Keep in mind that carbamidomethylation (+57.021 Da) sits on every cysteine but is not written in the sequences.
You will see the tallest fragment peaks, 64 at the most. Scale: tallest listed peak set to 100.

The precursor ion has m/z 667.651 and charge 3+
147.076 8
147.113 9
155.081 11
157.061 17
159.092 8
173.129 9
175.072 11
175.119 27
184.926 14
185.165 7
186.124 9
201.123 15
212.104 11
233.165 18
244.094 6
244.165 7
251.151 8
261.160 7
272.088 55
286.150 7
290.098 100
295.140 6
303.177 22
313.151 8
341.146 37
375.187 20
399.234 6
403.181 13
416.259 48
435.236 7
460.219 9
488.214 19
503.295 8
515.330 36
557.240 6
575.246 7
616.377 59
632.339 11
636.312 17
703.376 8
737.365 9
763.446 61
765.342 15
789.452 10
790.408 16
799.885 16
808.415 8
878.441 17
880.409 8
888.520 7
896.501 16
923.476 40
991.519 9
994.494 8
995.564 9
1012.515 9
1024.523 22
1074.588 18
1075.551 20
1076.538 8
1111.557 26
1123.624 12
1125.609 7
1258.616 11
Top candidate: SSDLPGGEFSTCFTVLQR, probability 99%
Modified residues: only the fixed ones
Monoisotopic mass: 1999.9309 Da
Intensity explained: 66%
Backbone bonds with an ion: 13 of 17
Observed mass: 1999.931 Da
Order taken from the database: P5-E8
Labelled peaks: 147.076 -> a2, 155.081 -> internal PG, 157.061 -> b2-18, 173.129 -> internal TV-28, 175.072 -> b2, 175.119 -> y1, 201.123 -> internal TV, 212.104 -> internal PGG, 244.094 -> internal GGE, 272.088 -> b3-18, 286.150 -> y2-17, 290.098 -> b3, 303.177 -> y2, 341.146 -> internal PGGE, 375.187 -> a4, 399.234 -> y3-17, 403.181 -> b4, 416.259 -> y3, 488.214 -> internal PGGEF, 515.330 -> y4, 575.246 -> internal PGGEFS, 616.377 -> y5, 763.446 -> y6, 799.885 -> y14^2, 923.476 -> y7, 1024.523 -> y8, 1111.557 -> y9, 1258.616 -> y10

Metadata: Taxon: Homo sapiens. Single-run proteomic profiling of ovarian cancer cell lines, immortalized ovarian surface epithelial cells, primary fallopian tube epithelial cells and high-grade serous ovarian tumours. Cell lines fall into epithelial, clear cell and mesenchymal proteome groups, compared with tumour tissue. Recorded for this sample: material: high-grade serous ovarian tumour tissue; clinical group: high-grade serous ovarian cancer. Proteins were subjected to digestion with trypsin. Fragmentation used: HCD.